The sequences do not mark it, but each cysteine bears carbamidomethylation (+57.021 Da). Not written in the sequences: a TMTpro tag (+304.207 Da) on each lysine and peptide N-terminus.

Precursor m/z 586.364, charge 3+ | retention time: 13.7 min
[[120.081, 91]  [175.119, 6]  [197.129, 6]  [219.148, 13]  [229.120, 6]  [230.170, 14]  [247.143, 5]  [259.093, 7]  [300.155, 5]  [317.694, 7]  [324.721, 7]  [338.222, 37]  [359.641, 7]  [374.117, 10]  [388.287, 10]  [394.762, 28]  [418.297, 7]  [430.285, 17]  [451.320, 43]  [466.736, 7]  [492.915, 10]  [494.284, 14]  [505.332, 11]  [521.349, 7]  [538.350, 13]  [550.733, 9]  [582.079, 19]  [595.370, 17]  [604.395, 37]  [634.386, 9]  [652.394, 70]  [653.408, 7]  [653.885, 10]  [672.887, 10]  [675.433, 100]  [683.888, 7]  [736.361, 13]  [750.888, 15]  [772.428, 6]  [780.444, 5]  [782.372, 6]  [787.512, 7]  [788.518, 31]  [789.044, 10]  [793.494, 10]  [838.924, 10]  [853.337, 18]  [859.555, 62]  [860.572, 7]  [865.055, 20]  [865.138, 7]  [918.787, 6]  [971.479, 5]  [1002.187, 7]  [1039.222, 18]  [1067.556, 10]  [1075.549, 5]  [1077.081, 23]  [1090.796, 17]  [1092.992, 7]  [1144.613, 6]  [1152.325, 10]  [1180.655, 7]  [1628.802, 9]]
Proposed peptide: LSVALAFVGGSK
Certainty: 99%
Alternatives: none close
Modified residues: only the fixed ones; Cleavages seen: 10 of 11; Protein match: Phospholipid-transporting ATPase ABCA1 (ABCA1, O95477); Observed mass: 1756.070 Da; Order not fixed by the main ion series: F7-V8
What each peak is: 120.08 imm(F) | 219.15 int. FV-CO | 247.14 int. FV | 317.69 y4-H2O++ | 418.30 b1 | 451.32 y1 | 505.33 b2 | 538.35 y2 | 595.37 y3 | 604.40 b3 | 634.39 y4-H2O | 652.39 y4 | 675.43 b4 | 788.52 b5 | 859.56 b6

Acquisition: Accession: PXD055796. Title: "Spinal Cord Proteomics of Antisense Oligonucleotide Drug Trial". The sample was prepared from Homo sapiens. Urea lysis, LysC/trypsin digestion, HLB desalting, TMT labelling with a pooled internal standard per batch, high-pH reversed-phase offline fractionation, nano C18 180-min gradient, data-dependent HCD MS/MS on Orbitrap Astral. Recorded for this sample: run type: fraction series; material: spinal cord tissue; extract: high-pH reversed-phase peptide fraction; fraction: 60. The protease used was trypsin. MS instrument: Orbitrap Astral | fragmentation: HCD.